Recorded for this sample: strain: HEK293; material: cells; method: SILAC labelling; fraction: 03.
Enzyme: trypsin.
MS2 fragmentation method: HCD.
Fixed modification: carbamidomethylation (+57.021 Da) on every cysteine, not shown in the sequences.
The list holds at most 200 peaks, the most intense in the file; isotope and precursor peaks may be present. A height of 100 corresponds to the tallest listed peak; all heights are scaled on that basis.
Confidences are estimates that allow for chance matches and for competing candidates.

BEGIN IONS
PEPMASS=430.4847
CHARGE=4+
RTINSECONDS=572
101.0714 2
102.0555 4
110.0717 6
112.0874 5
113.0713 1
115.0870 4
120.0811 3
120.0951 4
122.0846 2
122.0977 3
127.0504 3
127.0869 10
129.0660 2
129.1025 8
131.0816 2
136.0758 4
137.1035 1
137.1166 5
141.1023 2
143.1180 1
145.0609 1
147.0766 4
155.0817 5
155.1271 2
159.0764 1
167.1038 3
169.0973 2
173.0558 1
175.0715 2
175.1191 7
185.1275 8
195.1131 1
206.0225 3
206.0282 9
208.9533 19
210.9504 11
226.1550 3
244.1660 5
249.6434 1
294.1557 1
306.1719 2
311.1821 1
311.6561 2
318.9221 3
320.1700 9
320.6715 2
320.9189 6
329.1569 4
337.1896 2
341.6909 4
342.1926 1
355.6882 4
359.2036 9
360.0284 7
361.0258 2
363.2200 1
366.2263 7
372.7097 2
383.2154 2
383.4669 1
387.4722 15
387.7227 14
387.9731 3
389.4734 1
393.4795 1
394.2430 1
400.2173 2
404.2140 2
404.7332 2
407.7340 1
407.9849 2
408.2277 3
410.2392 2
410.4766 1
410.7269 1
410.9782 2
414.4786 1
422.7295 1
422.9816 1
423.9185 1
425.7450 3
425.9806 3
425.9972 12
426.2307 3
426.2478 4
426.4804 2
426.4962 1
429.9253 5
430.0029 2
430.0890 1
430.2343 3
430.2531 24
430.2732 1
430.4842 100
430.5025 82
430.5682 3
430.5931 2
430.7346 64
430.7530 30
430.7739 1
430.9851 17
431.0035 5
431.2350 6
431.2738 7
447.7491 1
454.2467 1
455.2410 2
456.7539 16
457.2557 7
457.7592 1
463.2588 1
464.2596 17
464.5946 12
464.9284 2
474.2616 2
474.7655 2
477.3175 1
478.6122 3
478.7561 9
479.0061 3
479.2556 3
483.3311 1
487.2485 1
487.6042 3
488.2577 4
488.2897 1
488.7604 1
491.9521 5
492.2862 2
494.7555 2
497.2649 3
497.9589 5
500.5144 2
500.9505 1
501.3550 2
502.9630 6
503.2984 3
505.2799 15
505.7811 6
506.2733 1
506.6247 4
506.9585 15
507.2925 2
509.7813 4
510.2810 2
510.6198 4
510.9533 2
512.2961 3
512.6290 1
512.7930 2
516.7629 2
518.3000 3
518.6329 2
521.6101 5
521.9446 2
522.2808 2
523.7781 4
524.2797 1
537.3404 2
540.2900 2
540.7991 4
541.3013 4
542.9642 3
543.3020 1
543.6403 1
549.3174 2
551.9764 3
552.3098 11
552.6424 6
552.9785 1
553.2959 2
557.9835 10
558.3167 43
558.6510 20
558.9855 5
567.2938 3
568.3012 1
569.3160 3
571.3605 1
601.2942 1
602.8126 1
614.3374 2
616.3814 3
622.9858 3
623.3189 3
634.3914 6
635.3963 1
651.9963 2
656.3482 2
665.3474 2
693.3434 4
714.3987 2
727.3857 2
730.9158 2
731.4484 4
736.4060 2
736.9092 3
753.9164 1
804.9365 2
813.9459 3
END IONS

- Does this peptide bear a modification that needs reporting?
  No modifications to list.

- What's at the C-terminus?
  Arginine [R].

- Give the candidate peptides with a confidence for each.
  GDRPGRAPPAASARPSR
Conf.: 99%
Close rivals: none close

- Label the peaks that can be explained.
  430.4842: p++++; 464.2596: y14+++; 456.7539: y9++; 387.4722: y15++++; 505.2799: y10++; 387.7227: y15++++ iso1; 464.5946: y14+++ iso1; 320.1700: b6++; 359.2036: y3+; 175.1191: y1+; 457.2557: y9++ iso1; 505.7811: y10++ iso1; 112.0874: immonium R-NH3; 693.3434: b7-NH3+; 329.1569: b3+; 355.6882: b7++; 488.2577: b10++; 541.3013: y11++ iso1; 540.7991: y11++; 523.7781: b11++; 426.2307: p-NH3++++; 425.9806: p-H2O++++; 567.2938: b12++; 387.9731: y15++++ iso2; 408.2277: y8++; 569.3160: y5-NH3+; 372.7097: y7++; 337.1896: y6++; 426.4804: p-NH3++++ iso1; 656.3482: y6-NH3+; 320.6715: b6++ iso1; 464.9284: y14+++ iso2; 404.2140: b8++; 311.6561: b6-NH3++; 727.3857: y7-NH3+; 173.0558: b2+; 454.2467: b14+++; 524.2797: b11++ iso1; 249.6434: y4-NH3++; 602.8126: b13++; 311.1821: int(RPG); 447.7491: y9-H2O++; 457.7592: y9++ iso2; 145.0609: a2+; 488.7604: b10++ iso1